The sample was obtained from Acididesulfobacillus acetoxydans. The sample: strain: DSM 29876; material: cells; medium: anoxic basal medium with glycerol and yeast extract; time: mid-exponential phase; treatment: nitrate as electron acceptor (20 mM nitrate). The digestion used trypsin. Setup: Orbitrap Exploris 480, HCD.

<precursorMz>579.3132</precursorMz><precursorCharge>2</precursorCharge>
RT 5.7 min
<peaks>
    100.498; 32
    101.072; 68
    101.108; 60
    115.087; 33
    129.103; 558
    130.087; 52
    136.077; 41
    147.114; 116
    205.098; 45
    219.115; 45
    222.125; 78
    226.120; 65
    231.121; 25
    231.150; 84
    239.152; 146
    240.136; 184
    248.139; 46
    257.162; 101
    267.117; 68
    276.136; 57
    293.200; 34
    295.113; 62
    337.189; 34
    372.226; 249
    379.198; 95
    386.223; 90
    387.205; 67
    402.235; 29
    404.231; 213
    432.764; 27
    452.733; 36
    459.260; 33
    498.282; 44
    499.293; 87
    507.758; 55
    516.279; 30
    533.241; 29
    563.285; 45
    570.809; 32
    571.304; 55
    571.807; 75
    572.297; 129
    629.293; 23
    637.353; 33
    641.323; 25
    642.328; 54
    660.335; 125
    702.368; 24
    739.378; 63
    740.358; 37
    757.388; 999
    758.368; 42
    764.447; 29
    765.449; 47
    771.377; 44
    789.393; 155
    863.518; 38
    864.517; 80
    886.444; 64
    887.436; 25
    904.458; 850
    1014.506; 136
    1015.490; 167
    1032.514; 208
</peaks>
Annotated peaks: [(147.114, "y1"), (402.235, "y4"), (499.293, "y5"), (764.447, "y7"), (863.518, "y8"), (295.113, "b2"), (129.103, "y1-H2O"), (130.087, "y1-NH3"), (641.323, "b5-H2O"), (267.117, "a2"), (570.809, "precursor-NH3 2+"), (101.108, "K immonium"), (136.077, "Y immonium")]
Possible identities:
1. YMVKHPGPTK (0.90)
Modifications: none
Bonds covered: 5 of 9
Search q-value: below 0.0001
Protein: Arylformamidase (DEACI_1601, A0A8S0W2S5)
Observed mass: 1156.612 Da
Order not fixed by the main ion series: Y1-M2, K4-H5, G7-T9